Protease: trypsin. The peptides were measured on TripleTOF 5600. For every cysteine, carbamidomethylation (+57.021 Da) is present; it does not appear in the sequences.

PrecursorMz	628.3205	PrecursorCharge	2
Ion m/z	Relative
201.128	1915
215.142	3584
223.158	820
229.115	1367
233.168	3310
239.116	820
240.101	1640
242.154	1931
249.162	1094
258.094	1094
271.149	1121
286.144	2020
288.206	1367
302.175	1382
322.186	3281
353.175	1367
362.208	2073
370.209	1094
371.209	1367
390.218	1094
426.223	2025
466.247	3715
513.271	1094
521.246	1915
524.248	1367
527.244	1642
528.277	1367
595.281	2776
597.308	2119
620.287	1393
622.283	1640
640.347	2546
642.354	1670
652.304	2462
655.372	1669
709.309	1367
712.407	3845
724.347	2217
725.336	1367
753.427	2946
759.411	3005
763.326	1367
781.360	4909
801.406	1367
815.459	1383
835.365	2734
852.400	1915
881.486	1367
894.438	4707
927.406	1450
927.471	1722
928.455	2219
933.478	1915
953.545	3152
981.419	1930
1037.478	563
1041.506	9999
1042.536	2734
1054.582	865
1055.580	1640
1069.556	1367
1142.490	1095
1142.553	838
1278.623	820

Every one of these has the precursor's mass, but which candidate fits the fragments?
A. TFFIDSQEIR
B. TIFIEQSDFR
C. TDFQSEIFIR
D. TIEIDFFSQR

Answer: B (TIFIEQSDFR). Tally of matched b and y ions: 1 for A, 9 for B, 1 for C and 3 for D.

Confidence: 99%
Fragment matches: b2+ at 215.142; y2+ at 322.186; b3+ at 362.208; y8++ at 521.246; y4+ at 524.248; y5+ at 652.304; y6-H2O+ at 763.326; y6+ at 781.360; b7-H2O+ at 801.406; y7+ at 894.438; y8+ at 1041.506